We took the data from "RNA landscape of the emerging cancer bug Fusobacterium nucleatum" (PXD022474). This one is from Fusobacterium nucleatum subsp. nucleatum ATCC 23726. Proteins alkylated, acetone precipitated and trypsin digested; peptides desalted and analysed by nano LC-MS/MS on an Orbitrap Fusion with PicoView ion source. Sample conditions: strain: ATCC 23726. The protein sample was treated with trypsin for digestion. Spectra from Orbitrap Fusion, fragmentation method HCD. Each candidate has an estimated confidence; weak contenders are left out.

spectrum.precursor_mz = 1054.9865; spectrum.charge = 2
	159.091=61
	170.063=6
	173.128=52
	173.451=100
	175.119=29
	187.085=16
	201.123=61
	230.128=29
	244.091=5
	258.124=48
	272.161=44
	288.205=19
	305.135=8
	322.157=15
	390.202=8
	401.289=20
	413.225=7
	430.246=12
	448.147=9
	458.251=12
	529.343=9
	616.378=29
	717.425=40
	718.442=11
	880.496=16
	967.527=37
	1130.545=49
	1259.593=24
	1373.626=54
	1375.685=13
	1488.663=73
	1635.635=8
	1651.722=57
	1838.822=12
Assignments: y1 at 175.12; y2 at 288.21; y3 at 401.29; y4 at 529.34; y5 at 616.38; y6 at 717.43; y7 at 880.50; y8 at 967.53; y9 at 1130.55; y10 at 1259.59; y11 at 1373.63; y12 at 1488.66; y13 at 1651.72; b2 at 201.12; b3 at 272.16; a2 at 173.13; internal AW-CO at 230.13; internal NE at 244.09; internal AW at 258.12; Imm-W at 159.09
Peptide call: TVAWYDNEM[Dioxidation]SYTSQLIR
Reliability: 0.90
Modifications: dioxidation on M9
Formula: C92H137N23O32S
Species: Fusobacterium nucleatum
Precursor neutral mass: 2107.958 Da
Order not shown by the fragments: T1-V2